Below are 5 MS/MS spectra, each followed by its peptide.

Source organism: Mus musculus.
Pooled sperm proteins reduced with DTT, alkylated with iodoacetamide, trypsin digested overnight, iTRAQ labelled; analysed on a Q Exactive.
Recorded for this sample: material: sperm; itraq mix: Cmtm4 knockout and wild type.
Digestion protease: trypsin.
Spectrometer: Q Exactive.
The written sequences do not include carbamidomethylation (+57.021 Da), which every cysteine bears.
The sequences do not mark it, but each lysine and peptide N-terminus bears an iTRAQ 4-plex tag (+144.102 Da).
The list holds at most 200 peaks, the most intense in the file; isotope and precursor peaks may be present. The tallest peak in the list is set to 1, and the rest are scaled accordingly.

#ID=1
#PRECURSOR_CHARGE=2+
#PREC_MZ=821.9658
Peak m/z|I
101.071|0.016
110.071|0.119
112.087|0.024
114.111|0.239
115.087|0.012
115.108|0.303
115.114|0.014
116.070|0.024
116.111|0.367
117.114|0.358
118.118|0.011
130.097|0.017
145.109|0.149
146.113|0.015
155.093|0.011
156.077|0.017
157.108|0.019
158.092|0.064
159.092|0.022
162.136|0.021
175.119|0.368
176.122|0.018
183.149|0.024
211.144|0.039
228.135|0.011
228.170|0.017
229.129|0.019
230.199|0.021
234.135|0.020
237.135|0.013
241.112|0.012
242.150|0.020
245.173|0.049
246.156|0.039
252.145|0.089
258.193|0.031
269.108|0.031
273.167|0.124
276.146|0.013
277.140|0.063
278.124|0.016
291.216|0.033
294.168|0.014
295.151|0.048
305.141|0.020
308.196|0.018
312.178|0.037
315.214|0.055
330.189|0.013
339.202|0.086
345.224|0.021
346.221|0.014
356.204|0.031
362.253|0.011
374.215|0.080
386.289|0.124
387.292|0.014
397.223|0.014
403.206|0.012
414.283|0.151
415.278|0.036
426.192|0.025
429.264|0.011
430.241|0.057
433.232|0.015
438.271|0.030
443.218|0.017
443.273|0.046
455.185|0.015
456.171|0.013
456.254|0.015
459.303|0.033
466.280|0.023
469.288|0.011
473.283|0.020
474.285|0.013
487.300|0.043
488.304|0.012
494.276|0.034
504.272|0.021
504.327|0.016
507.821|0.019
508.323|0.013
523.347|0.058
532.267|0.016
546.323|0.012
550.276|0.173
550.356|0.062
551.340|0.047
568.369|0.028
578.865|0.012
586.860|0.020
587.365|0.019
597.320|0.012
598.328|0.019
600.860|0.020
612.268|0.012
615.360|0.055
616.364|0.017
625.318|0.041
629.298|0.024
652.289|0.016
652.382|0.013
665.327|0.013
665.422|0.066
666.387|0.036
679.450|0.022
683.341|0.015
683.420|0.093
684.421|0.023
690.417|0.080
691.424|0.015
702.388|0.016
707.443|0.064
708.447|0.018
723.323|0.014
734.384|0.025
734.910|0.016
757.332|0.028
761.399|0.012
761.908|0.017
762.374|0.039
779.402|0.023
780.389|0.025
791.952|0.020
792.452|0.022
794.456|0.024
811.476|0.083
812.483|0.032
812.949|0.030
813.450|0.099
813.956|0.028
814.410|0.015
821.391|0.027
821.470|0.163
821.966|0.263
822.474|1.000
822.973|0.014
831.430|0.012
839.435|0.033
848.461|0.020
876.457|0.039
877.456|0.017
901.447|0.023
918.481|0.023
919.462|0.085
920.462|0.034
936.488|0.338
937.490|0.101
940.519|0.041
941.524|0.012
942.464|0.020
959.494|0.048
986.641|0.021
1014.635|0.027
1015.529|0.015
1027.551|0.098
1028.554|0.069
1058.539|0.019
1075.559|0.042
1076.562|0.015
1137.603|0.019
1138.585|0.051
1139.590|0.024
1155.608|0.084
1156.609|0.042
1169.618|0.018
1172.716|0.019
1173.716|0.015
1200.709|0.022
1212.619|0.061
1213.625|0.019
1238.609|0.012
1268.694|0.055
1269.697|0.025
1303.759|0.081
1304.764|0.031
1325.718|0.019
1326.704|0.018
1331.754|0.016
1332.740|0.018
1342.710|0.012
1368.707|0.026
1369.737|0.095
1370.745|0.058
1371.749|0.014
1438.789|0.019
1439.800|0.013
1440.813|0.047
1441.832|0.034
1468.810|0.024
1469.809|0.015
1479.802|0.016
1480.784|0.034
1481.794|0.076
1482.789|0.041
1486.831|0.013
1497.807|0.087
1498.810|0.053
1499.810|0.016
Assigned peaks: 175.119 -> y1 +R, 312.178 -> y2 +H, 443.218 -> y3 +M, 629.298 -> y4 +W, 839.435 -> y6 +PL, 936.488 -> y7 +P, 258.193 -> b1 +L, 315.214 -> b2 +G, 414.283 -> b3 +V, 551.340 -> b4 +H, 707.443 -> b5 +R, 1014.635 -> b8 +PPL, 507.821 -> b8++, 1200.709 -> b9 +W, 600.860 -> b9++, 1331.754 -> b10 +M, 1468.810 -> b11 +H, 734.910 -> b11++, 157.108 -> y1-H2O, 158.092 -> y1-NH3, 294.168 -> y2-H2O, 295.151 -> y2-NH3, 426.192 -> y3-NH3, 612.268 -> y4-NH3, 919.462 -> y7-NH3, 1075.559 -> y8-NH3, 1212.619 -> y9-NH3, 1368.707 -> y11-NH3, 690.417 -> b5-NH3, 230.199 -> a1, 386.289 -> a3, 523.347 -> a4, 679.450 -> a5, 986.641 -> a8, 1172.716 -> a9, 1303.759 -> a10, 1440.813 -> a11, 813.450 -> precursor-NH3++, 821.966 -> precursor++, 308.196 -> internal-PPL, 397.223 -> internal-PLW, 455.185 -> internal-WMH, 494.276 -> internal-PPLW, 625.318 -> internal-PPLWM, 665.327 -> internal-PLWMH, 762.374 -> internal-PPLWMH, 110.071 -> imm(H), 112.087 -> imm(R-NH3), 159.092 -> imm(W), 145.109 -> tag ion, 114.111 -> tag reporter, 115.108 -> tag reporter, 115.114 -> tag reporter, 116.111 -> tag reporter, 117.114 -> tag reporter, 118.118 -> tag reporter iso1, 146.113 -> tag ion iso1, 176.122 -> y1 iso1, 387.292 -> a3 iso1, 508.323 -> b8++ iso1, 691.424 -> b5-NH3 iso1, 708.447 -> b5 iso1, 813.956 -> precursor-NH3++ iso1, 920.462 -> y7-NH3 iso1, 937.490 -> y7 iso1, 1076.562 -> y8-NH3 iso1, 1173.716 -> a9 iso1, 1213.625 -> y9-NH3 iso1, 1304.764 -> a10 iso1, 1469.809 -> b11 iso1
ID: LGVHRPPLWMHR - 99%

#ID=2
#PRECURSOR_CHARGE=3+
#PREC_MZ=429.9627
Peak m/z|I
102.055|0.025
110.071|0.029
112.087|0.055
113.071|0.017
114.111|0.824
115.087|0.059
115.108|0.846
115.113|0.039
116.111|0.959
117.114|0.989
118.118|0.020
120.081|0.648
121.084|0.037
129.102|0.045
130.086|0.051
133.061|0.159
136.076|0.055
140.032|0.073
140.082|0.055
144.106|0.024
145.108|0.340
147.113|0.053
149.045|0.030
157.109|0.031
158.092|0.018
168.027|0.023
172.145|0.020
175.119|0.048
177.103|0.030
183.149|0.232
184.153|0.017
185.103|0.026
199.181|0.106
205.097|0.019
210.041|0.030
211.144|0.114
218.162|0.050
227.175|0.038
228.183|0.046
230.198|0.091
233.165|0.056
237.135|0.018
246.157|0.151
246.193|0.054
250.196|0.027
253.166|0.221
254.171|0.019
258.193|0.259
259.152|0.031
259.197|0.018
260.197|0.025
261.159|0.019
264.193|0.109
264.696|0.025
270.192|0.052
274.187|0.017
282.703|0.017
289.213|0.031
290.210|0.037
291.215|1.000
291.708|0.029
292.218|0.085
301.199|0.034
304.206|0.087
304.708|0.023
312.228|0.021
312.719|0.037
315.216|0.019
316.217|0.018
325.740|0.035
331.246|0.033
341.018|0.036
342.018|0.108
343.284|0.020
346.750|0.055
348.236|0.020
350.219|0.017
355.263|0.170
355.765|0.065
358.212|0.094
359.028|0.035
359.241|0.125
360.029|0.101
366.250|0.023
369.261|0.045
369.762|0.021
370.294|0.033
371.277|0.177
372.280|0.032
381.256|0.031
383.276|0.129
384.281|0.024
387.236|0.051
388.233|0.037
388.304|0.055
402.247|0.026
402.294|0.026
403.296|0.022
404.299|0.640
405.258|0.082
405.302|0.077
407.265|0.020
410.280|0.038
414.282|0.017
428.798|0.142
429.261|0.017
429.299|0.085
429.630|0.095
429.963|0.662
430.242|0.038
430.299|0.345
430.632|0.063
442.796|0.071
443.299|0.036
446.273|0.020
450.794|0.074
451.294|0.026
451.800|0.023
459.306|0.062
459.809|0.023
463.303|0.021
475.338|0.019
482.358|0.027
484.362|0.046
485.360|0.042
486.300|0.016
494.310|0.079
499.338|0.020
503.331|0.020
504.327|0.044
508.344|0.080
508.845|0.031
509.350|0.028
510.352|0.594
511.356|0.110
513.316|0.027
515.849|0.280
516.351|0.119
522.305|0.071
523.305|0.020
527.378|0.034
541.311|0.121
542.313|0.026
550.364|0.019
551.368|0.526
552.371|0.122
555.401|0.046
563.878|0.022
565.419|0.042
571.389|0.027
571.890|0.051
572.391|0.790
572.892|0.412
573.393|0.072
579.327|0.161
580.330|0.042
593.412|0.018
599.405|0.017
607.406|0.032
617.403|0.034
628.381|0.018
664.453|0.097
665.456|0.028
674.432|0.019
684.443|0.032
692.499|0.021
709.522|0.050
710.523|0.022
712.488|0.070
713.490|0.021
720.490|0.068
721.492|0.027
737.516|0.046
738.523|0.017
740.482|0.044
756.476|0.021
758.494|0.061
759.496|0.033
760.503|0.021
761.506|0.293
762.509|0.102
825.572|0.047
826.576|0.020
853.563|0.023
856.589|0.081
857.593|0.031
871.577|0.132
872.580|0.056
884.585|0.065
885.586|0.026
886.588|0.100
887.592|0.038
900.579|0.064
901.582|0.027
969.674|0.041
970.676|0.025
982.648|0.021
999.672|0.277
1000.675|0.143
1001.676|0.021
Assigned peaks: 291.215 -> y1 +K, 404.299 -> y2 +L, 551.368 -> y3 +F, 664.453 -> y4 +I, 761.506 -> y5 +P, 381.256 -> y5++, 459.306 -> y6++ +R, 515.849 -> y7++ +I, 258.193 -> b1 +I, 371.277 -> b2 +I, 527.378 -> b3 +R, 264.193 -> b3++, 312.719 -> b4++ +P, 737.516 -> b5 +I, 369.261 -> b5++, 884.585 -> b6 +F, 442.796 -> b6++, 499.338 -> b7++ +L, 274.187 -> y1-NH3, 900.579 -> y6-NH3, 450.794 -> y6-NH3++, 510.352 -> b3-NH3, 607.406 -> b4-NH3, 304.206 -> b4-NH3++, 720.490 -> b5-NH3, 230.198 -> a1, 343.284 -> a2, 709.522 -> a5, 856.589 -> a6, 429.963 -> precursor+++, 183.149 -> internal-PI-CO, 211.144 -> internal-PI, 233.165 -> internal-IF-CO, 261.159 -> internal-IF, 270.192 -> internal-IR, 358.212 -> internal-PIF, 112.087 -> imm(R-NH3), 120.081 -> imm(F), 145.108 -> tag ion, 114.111 -> tag reporter, 115.108 -> tag reporter, 115.113 -> tag reporter, 116.111 -> tag reporter, 117.114 -> tag reporter, 118.118 -> tag reporter iso1, 121.084 -> imm(F) iso1, 184.153 -> internal-PI-CO iso1, 259.197 -> b1 iso1, 264.696 -> b3++ iso1, 292.218 -> y1 iso1, 304.708 -> b4-NH3++ iso1, 369.762 -> b5++ iso1, 372.280 -> b2 iso1, 405.302 -> y2 iso1, 430.299 -> precursor+++ iso1, 430.632 -> precursor+++ iso2, 443.299 -> b6++ iso1, 451.294 -> y6-NH3++ iso1, 451.800 -> y6-NH3++ iso2, 459.809 -> y6++ iso1, 511.356 -> b3-NH3 iso1, 516.351 -> y7++ iso1, 552.371 -> y3 iso1, 665.456 -> y4 iso1, 710.523 -> a5 iso1, 721.492 -> b5-NH3 iso1, 738.523 -> b5 iso1, 762.509 -> y5 iso1, 857.593 -> a6 iso1, 885.586 -> b6 iso1, 901.582 -> y6-NH3 iso1
ID: IIRPIFLK - 90%; or LLRPLFIK - 5%

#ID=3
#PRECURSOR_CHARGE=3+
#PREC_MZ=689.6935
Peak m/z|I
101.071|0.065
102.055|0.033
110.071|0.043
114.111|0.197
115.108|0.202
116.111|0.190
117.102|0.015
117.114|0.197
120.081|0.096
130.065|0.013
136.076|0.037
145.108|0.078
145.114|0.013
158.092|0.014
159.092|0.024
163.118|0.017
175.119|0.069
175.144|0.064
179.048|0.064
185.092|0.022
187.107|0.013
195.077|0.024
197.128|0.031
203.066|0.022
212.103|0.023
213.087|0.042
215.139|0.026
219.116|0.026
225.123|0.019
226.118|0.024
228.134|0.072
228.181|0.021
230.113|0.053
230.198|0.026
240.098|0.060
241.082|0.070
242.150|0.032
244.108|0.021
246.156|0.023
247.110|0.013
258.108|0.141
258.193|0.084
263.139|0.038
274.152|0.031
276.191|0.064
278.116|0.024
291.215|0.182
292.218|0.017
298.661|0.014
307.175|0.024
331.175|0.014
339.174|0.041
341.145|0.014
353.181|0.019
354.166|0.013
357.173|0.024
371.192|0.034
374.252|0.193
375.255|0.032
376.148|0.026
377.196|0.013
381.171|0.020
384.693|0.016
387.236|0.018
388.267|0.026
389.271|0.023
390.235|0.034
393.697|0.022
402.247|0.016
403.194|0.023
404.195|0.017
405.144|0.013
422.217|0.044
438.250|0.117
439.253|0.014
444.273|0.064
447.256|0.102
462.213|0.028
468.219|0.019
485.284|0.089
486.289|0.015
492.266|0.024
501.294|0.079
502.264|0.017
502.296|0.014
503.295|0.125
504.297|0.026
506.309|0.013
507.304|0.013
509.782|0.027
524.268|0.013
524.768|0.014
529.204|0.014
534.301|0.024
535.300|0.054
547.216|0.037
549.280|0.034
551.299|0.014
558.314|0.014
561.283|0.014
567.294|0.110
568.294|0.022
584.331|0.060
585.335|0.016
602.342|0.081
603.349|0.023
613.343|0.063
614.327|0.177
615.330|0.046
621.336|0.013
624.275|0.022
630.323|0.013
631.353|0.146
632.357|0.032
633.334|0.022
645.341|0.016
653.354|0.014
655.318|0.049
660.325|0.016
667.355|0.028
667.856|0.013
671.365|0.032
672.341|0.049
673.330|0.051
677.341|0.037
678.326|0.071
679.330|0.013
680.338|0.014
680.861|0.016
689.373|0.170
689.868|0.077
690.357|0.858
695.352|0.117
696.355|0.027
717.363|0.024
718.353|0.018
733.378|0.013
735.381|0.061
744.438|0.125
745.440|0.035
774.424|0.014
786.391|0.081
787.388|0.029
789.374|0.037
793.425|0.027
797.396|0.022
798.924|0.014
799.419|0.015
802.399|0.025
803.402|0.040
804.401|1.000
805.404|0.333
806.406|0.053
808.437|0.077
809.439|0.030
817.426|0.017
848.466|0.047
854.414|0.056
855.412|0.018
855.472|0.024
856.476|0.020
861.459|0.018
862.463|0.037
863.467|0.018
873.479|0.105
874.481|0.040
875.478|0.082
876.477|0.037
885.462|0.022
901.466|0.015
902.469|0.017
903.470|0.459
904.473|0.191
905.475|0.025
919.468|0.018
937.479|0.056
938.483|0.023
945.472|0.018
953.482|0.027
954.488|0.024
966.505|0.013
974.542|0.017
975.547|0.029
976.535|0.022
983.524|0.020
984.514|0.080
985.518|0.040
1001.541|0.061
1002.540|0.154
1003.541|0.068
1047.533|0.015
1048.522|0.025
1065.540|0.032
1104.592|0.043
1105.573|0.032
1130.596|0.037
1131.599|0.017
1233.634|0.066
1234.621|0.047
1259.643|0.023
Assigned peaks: 291.215 -> y1 +K, 438.250 -> y2 +M(+15.99), 567.294 -> y3 +E, 695.352 -> y4 +Q, 808.437 -> y5 +I, 937.479 -> y6 +E, 1065.540 -> y7 +Q, 258.193 -> b1 +L, 444.273 -> b2 +W, 501.294 -> b3 +G, 602.342 -> b4 +T, 804.401 -> b6 +SD, 903.470 -> b7 +V, 1002.540 -> b8 +V, 1130.596 -> b9 +Q, 1259.643 -> b10 +E, 374.252 -> y2-CH4SO, 503.295 -> y3-CH4SO, 549.280 -> y3-H2O, 631.353 -> y4-CH4SO, 677.341 -> y4-H2O, 678.326 -> y4-NH3, 339.174 -> y4-H2O++, 744.438 -> y5-CH4SO, 873.479 -> y6-CH4SO, 919.468 -> y6-H2O, 1001.541 -> y7-CH4SO, 1047.533 -> y7-H2O, 524.268 -> y7-H2O++, 803.402 -> y13-H2O++, 584.331 -> b4-H2O, 671.365 -> b5-H2O, 786.391 -> b6-H2O, 885.462 -> b7-H2O, 230.198 -> a1, 875.478 -> a7, 974.542 -> a8, 203.066 -> internal-SD, 228.134 -> internal-VQ, 230.113 -> internal-QE-CO, 240.098 -> internal-QE-H2O, 242.150 -> internal-IQ, 244.108 -> internal-WG, 258.108 -> internal-QE, 353.181 -> internal-QEI-H2O, 371.192 -> internal-QEI, 405.144 -> internal-QEM(+15.99), 101.071 -> imm(Q), 102.055 -> imm(E), 159.092 -> imm(W), 145.108 -> tag ion, 114.111 -> tag reporter, 115.108 -> tag reporter, 116.111 -> tag reporter, 117.102 -> tag reporter, 117.114 -> tag reporter, 292.218 -> y1 iso1, 375.255 -> y2-CH4SO iso1, 439.253 -> y2 iso1, 502.296 -> b3 iso1, 504.297 -> y3-CH4SO iso1, 524.768 -> y7-H2O++ iso1, 568.294 -> y3 iso1, 585.335 -> b4-H2O iso1, 603.349 -> b4 iso1, 632.357 -> y4-CH4SO iso1, 679.330 -> y4-NH3 iso1, 696.355 -> y4 iso1, 745.440 -> y5-CH4SO iso1, 787.388 -> b6-H2O iso1, 805.404 -> b6 iso1, 806.406 -> b6 iso2, 809.439 -> y5 iso1, 874.481 -> y6-CH4SO iso1, 876.477 -> a7 iso1, 904.473 -> b7 iso1, 905.475 -> b7 iso2, 938.483 -> y6 iso1, 1003.541 -> b8 iso1, 1131.599 -> b9 iso1
ID: LWGTSDVVQEIQEM(+15.99)K - 99%

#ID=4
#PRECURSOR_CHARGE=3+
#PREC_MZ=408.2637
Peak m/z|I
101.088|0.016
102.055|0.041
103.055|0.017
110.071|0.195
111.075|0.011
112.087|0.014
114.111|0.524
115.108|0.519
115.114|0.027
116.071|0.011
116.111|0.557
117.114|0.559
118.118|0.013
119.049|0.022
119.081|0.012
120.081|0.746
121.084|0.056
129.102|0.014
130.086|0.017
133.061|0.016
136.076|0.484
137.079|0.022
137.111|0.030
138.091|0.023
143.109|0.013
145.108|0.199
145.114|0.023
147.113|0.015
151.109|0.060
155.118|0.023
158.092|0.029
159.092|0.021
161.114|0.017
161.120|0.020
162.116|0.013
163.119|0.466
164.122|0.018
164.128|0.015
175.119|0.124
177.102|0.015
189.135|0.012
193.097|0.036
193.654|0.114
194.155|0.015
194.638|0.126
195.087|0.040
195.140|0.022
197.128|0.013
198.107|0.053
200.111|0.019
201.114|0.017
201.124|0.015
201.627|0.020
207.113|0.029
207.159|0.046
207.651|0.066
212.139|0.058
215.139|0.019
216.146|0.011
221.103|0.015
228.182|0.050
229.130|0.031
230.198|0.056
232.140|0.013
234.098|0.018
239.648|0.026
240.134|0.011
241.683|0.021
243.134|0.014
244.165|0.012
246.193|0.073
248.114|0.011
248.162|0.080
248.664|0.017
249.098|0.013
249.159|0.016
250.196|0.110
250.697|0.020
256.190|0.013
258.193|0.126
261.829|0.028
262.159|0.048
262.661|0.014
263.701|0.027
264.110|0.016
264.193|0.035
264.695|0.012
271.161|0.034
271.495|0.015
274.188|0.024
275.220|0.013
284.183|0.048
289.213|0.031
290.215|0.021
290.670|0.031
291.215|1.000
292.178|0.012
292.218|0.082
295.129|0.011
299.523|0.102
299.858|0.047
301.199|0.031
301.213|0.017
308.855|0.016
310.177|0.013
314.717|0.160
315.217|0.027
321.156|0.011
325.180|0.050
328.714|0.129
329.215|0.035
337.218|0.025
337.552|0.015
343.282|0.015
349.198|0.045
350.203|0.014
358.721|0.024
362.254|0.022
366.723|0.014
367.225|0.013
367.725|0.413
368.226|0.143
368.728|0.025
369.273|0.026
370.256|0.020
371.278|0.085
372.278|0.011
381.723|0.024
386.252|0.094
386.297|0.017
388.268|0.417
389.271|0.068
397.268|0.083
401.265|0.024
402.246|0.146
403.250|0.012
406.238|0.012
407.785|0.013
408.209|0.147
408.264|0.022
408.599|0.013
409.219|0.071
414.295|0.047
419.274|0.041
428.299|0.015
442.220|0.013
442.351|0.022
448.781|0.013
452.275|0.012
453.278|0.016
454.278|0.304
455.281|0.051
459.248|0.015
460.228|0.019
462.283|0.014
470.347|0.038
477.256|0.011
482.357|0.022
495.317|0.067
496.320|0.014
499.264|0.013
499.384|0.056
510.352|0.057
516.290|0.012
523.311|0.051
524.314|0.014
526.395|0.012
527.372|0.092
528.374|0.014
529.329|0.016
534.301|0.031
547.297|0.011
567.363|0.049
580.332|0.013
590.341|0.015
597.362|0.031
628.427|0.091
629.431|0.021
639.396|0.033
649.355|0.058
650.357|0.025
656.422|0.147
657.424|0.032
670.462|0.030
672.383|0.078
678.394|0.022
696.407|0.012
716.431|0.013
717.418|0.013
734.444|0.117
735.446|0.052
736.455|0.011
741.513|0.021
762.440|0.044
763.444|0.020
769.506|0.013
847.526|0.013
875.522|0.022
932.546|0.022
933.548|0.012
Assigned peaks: 291.215 -> y1 +K, 454.278 -> y2 +Y, 567.363 -> y3 +L, 284.183 -> y3++, 696.407 -> y4 +E, 301.213 -> b1 +R, 151.109 -> b1++, 414.295 -> b2 +L, 207.651 -> b2++, 264.193 -> b3++ +I, 656.422 -> b4 +E, 328.714 -> b4++, 769.506 -> b5 +L, 274.188 -> y1-NH3, 678.394 -> y4-H2O, 453.278 -> y6-NH3++, 397.268 -> b2-NH3, 510.352 -> b3-NH3, 639.396 -> b4-NH3, 386.297 -> a2, 499.384 -> a3, 628.427 -> a4, 741.513 -> a5, 408.264 -> precursor+++, 102.055 -> imm(E), 112.087 -> imm(R-NH3), 136.076 -> imm(Y), 145.108 -> tag ion, 114.111 -> tag reporter, 115.108 -> tag reporter, 115.114 -> tag reporter, 116.111 -> tag reporter, 117.114 -> tag reporter, 118.118 -> tag reporter iso1, 137.079 -> imm(Y) iso1, 264.695 -> b3++ iso1, 292.218 -> y1 iso1, 329.215 -> b4++ iso1, 408.599 -> precursor+++ iso1, 455.281 -> y2 iso1, 629.431 -> a4 iso1, 657.424 -> b4 iso1
ID: RLIELYK - 99%

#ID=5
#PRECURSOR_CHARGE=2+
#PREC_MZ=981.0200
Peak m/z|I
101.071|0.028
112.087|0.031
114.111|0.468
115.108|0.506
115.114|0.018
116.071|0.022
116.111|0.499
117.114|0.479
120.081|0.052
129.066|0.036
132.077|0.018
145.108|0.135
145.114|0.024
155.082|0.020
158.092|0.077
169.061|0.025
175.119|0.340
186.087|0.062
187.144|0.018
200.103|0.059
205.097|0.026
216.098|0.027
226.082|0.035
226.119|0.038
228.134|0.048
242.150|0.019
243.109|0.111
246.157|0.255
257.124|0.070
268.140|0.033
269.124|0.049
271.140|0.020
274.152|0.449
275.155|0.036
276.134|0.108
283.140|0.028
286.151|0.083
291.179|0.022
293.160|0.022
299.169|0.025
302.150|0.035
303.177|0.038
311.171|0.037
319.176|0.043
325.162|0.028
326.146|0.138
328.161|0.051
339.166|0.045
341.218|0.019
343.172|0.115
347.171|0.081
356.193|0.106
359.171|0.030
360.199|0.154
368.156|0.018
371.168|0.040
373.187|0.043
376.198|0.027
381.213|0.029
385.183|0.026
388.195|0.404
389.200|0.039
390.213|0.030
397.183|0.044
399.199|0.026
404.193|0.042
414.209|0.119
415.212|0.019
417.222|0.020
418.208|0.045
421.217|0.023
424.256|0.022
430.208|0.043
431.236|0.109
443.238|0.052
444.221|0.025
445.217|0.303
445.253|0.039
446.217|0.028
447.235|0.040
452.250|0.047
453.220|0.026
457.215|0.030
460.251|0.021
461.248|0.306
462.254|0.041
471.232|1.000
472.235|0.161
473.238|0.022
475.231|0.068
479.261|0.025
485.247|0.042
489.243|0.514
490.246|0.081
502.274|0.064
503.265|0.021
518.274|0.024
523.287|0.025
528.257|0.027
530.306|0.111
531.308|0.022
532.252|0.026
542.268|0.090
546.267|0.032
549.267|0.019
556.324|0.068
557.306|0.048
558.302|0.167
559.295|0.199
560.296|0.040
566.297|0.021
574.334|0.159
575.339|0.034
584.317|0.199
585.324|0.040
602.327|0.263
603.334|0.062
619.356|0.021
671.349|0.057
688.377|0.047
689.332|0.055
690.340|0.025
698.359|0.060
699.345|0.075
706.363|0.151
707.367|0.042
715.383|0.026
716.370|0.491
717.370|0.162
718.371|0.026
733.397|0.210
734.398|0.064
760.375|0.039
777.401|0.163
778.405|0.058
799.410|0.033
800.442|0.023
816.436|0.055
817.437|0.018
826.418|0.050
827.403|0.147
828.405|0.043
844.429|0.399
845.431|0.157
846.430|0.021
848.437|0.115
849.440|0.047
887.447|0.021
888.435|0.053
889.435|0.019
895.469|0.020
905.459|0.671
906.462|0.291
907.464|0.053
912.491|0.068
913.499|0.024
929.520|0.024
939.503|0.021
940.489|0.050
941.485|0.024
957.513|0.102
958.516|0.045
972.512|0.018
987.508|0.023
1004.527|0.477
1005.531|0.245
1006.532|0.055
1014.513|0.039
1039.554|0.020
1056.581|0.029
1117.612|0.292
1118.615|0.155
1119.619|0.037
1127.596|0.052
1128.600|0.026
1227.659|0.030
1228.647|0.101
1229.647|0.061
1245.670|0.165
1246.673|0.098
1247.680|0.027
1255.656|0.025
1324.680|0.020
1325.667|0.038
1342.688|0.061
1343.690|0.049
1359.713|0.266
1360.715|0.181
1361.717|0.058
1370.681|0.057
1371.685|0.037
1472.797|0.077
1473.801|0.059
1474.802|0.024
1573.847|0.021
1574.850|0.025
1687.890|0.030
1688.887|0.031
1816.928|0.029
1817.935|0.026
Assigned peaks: 175.119 -> y1 +R, 303.177 -> y2 +Q, 360.199 -> y3 +G, 431.236 -> y4 +A, 502.274 -> y5 +A, 559.295 -> y6 +G, 706.363 -> y7 +F, 777.401 -> y8 +A, 848.437 -> y9 +A, 905.459 -> y10 +G, 1004.527 -> y11 +V, 1117.612 -> y12 +L, 1245.670 -> y13 +Q, 1359.713 -> y14 +N, 1472.797 -> y15 +L, 1573.847 -> y16 +T, 1687.890 -> y17 +N, 274.152 -> b1 +E, 388.195 -> b2 +N, 489.243 -> b3 +T, 602.327 -> b4 +L, 716.370 -> b5 +N, 844.429 -> b6 +Q, 957.513 -> b7 +L, 1056.581 -> b8 +V, 158.092 -> y1-NH3, 286.151 -> y2-NH3, 343.172 -> y3-NH3, 414.209 -> y4-NH3, 485.247 -> y5-NH3, 542.268 -> y6-NH3, 689.332 -> y7-NH3, 760.375 -> y8-NH3, 888.435 -> y10-NH3, 987.508 -> y11-NH3, 1228.647 -> y13-NH3, 1342.688 -> y14-NH3, 371.168 -> b2-NH3, 471.232 -> b3-H2O, 584.317 -> b4-H2O, 698.359 -> b5-H2O, 699.345 -> b5-NH3, 826.418 -> b6-H2O, 827.403 -> b6-NH3, 939.503 -> b7-H2O, 940.489 -> b7-NH3, 1039.554 -> b8-NH3, 246.157 -> a1, 461.248 -> a3, 574.334 -> a4, 688.377 -> a5, 816.436 -> a6, 929.520 -> a7, 972.512 -> precursor-NH3++, 129.066 -> internal-GA, 186.087 -> internal-GQ, 200.103 -> internal-GAA, 205.097 -> internal-FG, 216.098 -> internal-NT, 228.134 -> internal-LN, 242.150 -> internal-QL, 243.109 -> internal-NQ, 257.124 -> internal-AGQ, 276.134 -> internal-AFG, 299.169 -> internal-VGAA, 328.161 -> internal-AAGQ, 341.218 -> internal-QLV, 347.171 -> internal-GAAF, 356.193 -> internal-LNQ, 101.071 -> imm(Q), 112.087 -> imm(R-NH3), 120.081 -> imm(F), 145.108 -> tag ion, 114.111 -> tag reporter, 115.108 -> tag reporter, 115.114 -> tag reporter, 116.111 -> tag reporter, 117.114 -> tag reporter, 275.155 -> b1 iso1, 389.200 -> b2 iso1, 415.212 -> y4-NH3 iso1, 462.254 -> a3 iso1, 472.235 -> b3-H2O iso1, 473.238 -> b3-H2O iso2, 490.246 -> b3 iso1, 560.296 -> y6 iso1, 575.339 -> a4 iso1, 585.324 -> b4-H2O iso1, 603.334 -> b4 iso1, 690.340 -> y7-NH3 iso1, 707.367 -> y7 iso1, 717.370 -> b5 iso1, 718.371 -> b5 iso2, 778.405 -> y8 iso1, 817.437 -> a6 iso1, 828.405 -> b6-NH3 iso1, 845.431 -> b6 iso1, 846.430 -> b6 iso2, 849.440 -> y9 iso1, 889.435 -> y10-NH3 iso1, 906.462 -> y10 iso1, 907.464 -> y10 iso2, 941.485 -> b7-NH3 iso1, 958.516 -> b7 iso1, 1005.531 -> y11 iso1, 1006.532 -> y11 iso2, 1118.615 -> y12 iso1, 1119.619 -> y12 iso2, 1229.647 -> y13-NH3 iso1, 1246.673 -> y13 iso1, 1247.680 -> y13 iso2, 1343.690 -> y14-NH3 iso1, 1360.715 -> y14 iso1, 1361.717 -> y14 iso2, 1473.801 -> y15 iso1, 1474.802 -> y15 iso2, 1574.850 -> y16 iso1, 1688.887 -> y17 iso1
ID: ENTLNQLVGAAFGAAGQR - 99%